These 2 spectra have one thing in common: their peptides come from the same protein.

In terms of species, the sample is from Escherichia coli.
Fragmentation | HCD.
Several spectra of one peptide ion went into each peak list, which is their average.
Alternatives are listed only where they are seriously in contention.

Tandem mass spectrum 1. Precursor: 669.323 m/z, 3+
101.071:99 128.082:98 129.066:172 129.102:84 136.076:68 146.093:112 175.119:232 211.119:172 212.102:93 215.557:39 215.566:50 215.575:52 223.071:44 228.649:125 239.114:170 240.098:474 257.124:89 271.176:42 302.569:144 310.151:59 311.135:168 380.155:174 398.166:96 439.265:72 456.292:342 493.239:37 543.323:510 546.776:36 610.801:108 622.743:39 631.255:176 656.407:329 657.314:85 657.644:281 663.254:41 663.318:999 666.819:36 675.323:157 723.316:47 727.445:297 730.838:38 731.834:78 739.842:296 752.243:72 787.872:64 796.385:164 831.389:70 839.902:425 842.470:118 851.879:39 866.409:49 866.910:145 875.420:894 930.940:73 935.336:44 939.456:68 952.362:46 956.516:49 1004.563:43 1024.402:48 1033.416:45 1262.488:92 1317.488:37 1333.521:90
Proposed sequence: QQASLEEQNNDALSPAIR plus a sodium ion in place of a proton (+21.982 Da), site not determined
Reliability: 0.99
Peak identities:
- y1, 175.119
- y4, 456.292
- y4 2+, 228.649
- y5, 543.323
- y6, 656.407
- y7, 727.445
- y10 2+, 546.776
- y11 2+, 610.801
- y12 2+, 675.323
- y13 2+, 739.842
- y14 2+, 796.385
- y15 2+, 839.902
- y16 2+, 875.420
- y17 2+, 939.456
- b2, 257.124
- b6, 657.314
- y2-NH3, 271.176
- y4-NH3, 439.265
- y13-H2O 2+, 730.838
- y14-NH3 2+, 787.872
- y15-NH3 2+, 831.389
- y16-H2O 2+, 866.409
- y16-NH3 2+, 866.910
- y17-NH3 2+, 930.940
- b2-H2O, 239.114
- b2-NH3, 240.098
- b3-H2O, 310.151
- b3-NH3, 311.135
- b4-NH3, 398.166
- b11-NH3, 1262.488
- b12-NH3, 1333.521
- a1, 101.071
- precursor-H2O 3+, 663.318

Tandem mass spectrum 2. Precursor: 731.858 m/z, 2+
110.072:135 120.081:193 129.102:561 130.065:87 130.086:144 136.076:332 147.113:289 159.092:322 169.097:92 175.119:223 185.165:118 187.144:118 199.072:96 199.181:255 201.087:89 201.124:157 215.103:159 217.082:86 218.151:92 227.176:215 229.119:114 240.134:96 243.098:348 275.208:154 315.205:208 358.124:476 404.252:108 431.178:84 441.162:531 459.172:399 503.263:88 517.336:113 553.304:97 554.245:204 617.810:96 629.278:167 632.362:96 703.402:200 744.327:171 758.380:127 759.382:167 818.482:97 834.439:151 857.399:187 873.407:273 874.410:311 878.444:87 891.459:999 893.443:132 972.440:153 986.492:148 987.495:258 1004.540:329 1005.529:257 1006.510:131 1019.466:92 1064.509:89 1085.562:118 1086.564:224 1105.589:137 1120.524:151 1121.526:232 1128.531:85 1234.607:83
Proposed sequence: (+27.99)-DVDTLGMADIEKK
Reliability: 0.99
Peak identities:
- y1, 147.113
- y2, 275.208
- y3, 404.252
- y4, 517.336
- y5, 632.362
- y6, 703.402
- y7, 834.439
- y8, 891.459
- y9, 1004.540
- y10, 1105.589
- y10 2+, 553.304
- b2, 243.098
- b3, 358.124
- b4, 459.172
- b6, 629.278
- y1-H2O, 129.102
- y1-NH3, 130.086
- b4-H2O, 441.162
- b5-H2O, 554.245
- a2, 215.103
- a4, 431.178
- DT-H2O internal, 199.072
- DI-CO internal, 201.124
- DT internal, 217.082
- DI internal, 229.119
- y9 13C, 1005.529

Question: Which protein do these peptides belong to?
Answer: Dihydrolipoyllysine-residue succinyltransferase component of 2-oxoglutarate dehydrogenase complex (sucB, P0AFG6).

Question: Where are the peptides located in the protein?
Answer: QQASLEEQNNDALSPAIR (102-119), DVDTLGMADIEKK (286-298).

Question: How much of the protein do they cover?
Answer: 31 out of 405 residues (8%).